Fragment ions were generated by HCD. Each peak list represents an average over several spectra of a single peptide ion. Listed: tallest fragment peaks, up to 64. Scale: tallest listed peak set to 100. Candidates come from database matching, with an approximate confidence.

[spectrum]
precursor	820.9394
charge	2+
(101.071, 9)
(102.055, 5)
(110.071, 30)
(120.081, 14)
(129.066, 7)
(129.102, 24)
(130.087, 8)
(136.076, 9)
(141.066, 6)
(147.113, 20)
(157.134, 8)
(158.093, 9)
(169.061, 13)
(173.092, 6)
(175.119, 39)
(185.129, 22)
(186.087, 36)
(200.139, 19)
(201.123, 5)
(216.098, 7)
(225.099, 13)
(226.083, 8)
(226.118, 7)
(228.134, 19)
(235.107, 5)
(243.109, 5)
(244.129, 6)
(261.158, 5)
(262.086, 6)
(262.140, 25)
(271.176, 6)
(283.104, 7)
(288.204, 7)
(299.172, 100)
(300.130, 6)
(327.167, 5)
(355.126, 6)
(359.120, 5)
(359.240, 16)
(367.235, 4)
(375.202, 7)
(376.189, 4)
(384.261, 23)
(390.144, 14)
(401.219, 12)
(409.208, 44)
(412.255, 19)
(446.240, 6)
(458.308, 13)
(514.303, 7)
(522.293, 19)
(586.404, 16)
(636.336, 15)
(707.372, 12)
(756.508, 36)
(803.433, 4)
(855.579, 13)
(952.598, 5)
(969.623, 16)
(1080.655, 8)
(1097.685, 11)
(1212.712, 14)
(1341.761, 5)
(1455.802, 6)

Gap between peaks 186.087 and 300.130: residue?
With a residue mass of 114.043, asparagine (N) matches the gap of 114.043.

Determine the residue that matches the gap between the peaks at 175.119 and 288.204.
Difference 113.085, in line with leucine or isoleucine (L/I) (residue mass 113.084).

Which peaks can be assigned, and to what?
175.119: y1, 288.204: y2, 359.240: y3, 458.308: y4, 586.404: y5, 756.508: y7, 855.579: y8, 969.623: y9, 1097.685: y10, 1212.712: y11, 1341.761: y12, 1455.802: y13, 186.087: b2, 300.130: b3, 271.176: y2-NH3, 952.598: y9-NH3, 1080.655: y10-NH3, 169.061: b2-NH3, 283.104: b3-NH3, 158.093: a2, 359.120: int NED, 101.071: immonium Q, 102.055: immonium E

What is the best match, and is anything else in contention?
1. GQNEDQNVGIKVALR | 99%

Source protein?
Chaperonin GroEL (groEL, P0A6F5), residues 431 to 445.

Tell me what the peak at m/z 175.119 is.
m/z 175.119 = y1; the last residue (R), charge 1+.